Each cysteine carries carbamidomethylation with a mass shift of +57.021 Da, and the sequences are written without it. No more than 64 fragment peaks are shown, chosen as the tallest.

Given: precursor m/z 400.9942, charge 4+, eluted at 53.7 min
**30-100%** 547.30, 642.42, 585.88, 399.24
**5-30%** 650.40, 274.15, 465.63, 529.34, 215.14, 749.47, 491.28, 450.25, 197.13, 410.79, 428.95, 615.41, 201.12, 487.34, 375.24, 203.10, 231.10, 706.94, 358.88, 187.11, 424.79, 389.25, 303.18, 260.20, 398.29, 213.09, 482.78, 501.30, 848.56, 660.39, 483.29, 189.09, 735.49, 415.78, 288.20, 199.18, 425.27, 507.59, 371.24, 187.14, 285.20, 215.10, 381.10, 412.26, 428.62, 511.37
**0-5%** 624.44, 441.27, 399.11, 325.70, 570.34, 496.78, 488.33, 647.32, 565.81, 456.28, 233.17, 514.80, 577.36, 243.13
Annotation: 303.18 [y2 +QR]; 450.25 [y3 +F]; 547.30 [y4 +P]; 274.15 [y4²⁺]; 660.39 [y5 +L]; 529.34 [y8²⁺ +IRK]; 585.88 [y9²⁺ +L]; 642.42 [y10²⁺ +L]; 428.62 [y10³⁺]; 706.94 [y11²⁺ +E]; 189.09 [b2 +ST]; 577.36 [y9-NH3²⁺]; 203.10 [internal TE-CO]; 213.09 [internal TE-H2O]; 215.14 [internal EL-CO]; 231.10 [internal TE]; 243.13 [internal EL]; 285.20 [internal RK]; 398.29 [internal IRK]; 511.37 [internal LIRK]
Interpretation: STELLIRKLPFQR
Certainty: 99%
Runners-up: nothing close
PTMs: none
Molecular formula: C73H125N21O19
Error: +1.0 ppm
Share of listed intensity explained: 50%
Precursor neutral mass: 1599.948 Da

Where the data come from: This sample is of Homo sapiens origin. Conditioned medium collected after 18 h ± LPS, concentrated, ultracentrifuged into EV pellet and soluble fraction; SDS-PAGE, lanes cut in 3 slices, in-gel trypsin digestion; nanoLC C18 60 min gradient, Q Exactive top-10 HCD DDA. Experimental condition: health: colorectal cancer. Protease used: trypsin. Mass spectrometer Q Exactive, fragmentation HCD.